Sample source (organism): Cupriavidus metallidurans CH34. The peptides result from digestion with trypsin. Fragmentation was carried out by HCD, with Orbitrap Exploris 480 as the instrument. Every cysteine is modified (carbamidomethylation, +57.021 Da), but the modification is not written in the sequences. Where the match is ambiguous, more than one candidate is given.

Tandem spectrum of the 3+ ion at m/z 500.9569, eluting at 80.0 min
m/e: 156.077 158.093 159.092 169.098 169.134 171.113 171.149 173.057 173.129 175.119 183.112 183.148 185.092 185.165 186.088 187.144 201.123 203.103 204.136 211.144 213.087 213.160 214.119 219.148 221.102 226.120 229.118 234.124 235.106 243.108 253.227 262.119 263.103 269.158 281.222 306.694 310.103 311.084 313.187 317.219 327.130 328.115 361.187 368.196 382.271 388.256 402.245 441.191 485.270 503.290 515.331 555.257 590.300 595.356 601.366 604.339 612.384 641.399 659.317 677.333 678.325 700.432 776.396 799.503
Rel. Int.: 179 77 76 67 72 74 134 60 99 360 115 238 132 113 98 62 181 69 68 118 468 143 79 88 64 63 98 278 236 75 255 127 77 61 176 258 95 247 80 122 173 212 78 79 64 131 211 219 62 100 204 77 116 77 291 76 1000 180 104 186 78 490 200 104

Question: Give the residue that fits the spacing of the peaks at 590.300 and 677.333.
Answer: Measured gap 87.033 versus residue mass 87.032: a match to serine (S).

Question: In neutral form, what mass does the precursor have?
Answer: Applying (m/z − 1.00728) × 3 yields 1499.849 Da.

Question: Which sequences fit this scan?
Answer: KQM[Oxidation]VSSVLPLLNR [0.99]

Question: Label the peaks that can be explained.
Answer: 158.093 (y1-NH3+); 175.119 (y1+); 306.694 (y5++); 402.245 (y3+); 515.331 (y4+); 590.300 (b5+); 595.356 (y5-NH3+); 612.384 (y5+); 659.317 (b6-H2O+); 677.333 (b6+); 776.396 (b7+)